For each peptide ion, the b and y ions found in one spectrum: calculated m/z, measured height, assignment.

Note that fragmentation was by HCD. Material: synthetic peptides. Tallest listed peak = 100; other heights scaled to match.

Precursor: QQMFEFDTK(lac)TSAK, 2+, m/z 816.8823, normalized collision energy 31
147.113 75 y1
218.150 24 y2
257.124 70 b2
305.182 44 y3
354.200 3 y6++
388.165 42 b3
406.230 63 y4
535.233 1 b4
606.346 25 y5
614.271 1 b9++
664.276 5 b5
707.393 38 y6
822.420 40 y7
969.489 100 y8
1098.531 68 y9
1245.600 57 y10
1376.640 45 y11

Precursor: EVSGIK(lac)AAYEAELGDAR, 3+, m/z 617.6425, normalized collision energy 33
175.119 26 y1
229.118 18 b2
246.156 100 y2
343.690 4 b6++
361.183 6 y3
373.172 4 b4
379.208 3 b7++
418.204 61 y4
486.256 4 b5
512.241 3 y9++
531.289 54 y5
660.331 46 y6
686.372 7 b6
731.368 61 y7
757.409 11 b7
828.446 21 b8
860.411 38 y8
991.509 4 b9
1023.474 29 y9
1094.511 13 y10
1165.548 13 y11

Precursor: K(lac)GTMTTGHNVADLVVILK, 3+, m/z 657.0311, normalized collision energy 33
147.113 100 y1
180.100 12 b3++
187.144 97 y3++
258.145 79 b2
260.197 71 y2
359.193 62 b3
373.281 48 y3
443.708 27 b8++
472.349 30 y4
490.233 14 b4
500.729 34 b9++
643.296 100 b12++
684.502 10 y6
699.838 31 b13++
740.430 34 y14++
749.372 11 b14++
799.529 22 y7
805.950 23 y15++
856.474 17 y16++
870.566 53 y8
884.985 18 y17++
886.409 14 b8
969.634 29 y9
1083.677 27 y10
1398.668 20 b13

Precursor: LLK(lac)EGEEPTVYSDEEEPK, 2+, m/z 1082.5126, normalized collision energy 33
244.166 26 y2
427.292 51 b3
833.352 25 y7
996.416 42 y8
1293.584 100 y11
1422.627 22 y12
1608.691 38 y14
1737.734 26 y15

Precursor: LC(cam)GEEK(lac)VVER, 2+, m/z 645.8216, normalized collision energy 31
175.119 57 y1
304.162 16 y2
331.143 38 b3
351.711 4 y5++
403.230 24 y3
416.232 5 y6++
502.298 13 y4
558.766 2 b9++
702.414 18 y5
789.345 1 b6
831.457 34 y6
960.500 19 y7
1017.521 100 y8

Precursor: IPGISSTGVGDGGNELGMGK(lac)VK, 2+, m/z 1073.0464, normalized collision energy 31
147.113 27 y1
211.144 20 b2
246.181 17 y2
268.166 49 b3
381.250 21 b4
446.297 6 y3
468.282 4 b5
503.319 10 y4
555.314 3 b6
581.300 3 y11++
634.359 2 y5
656.361 8 b7
691.381 41 y6
745.369 3 y15++
804.465 13 y7
812.451 12 b9
869.473 4 b10
882.925 2 y18++
933.507 4 y8
950.459 10 b20++
984.500 6 b11
1016.504 100 y21++
1041.521 4 b12
1098.543 1 b13
1161.593 42 y11
1276.620 11 y12
1333.642 31 y13
1432.710 12 y14
1489.732 17 y15
1590.779 12 y16
1677.811 10 y17
1699.796 4 b19
1764.843 25 y18
1934.949 9 y20